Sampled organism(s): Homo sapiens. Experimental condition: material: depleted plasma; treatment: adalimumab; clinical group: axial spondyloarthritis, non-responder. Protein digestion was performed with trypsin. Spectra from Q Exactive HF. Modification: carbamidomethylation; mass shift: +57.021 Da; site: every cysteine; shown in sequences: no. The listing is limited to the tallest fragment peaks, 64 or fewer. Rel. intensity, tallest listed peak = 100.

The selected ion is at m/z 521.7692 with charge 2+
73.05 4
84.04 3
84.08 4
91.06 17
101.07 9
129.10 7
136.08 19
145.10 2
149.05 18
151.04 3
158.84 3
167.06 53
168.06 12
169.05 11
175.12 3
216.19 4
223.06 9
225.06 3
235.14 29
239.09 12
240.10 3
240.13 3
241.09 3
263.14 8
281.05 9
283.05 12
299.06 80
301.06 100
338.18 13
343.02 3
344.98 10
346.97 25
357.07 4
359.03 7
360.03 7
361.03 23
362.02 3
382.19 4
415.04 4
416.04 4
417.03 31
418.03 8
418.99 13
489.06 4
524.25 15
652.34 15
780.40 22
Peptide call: YVQKGEYR (firm)
Mods: none; Calculated monoisotopic mass: 1041.5243 Da; Intensity explained: 22%; Cleavages seen: 5 of 7; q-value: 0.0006; Taxon: Homo sapiens; Precursor neutral mass: 1041.524 Da
Peak identities:
235.14 a2
780.40 y6
136.08 Y immonium
652.34 y5
524.25 y4
338.18 y2
101.07 Q immonium
263.14 b2
382.19 y6-NH3 2+
84.08 K-NH3 immonium
84.04 E-H2O immonium
175.12 y1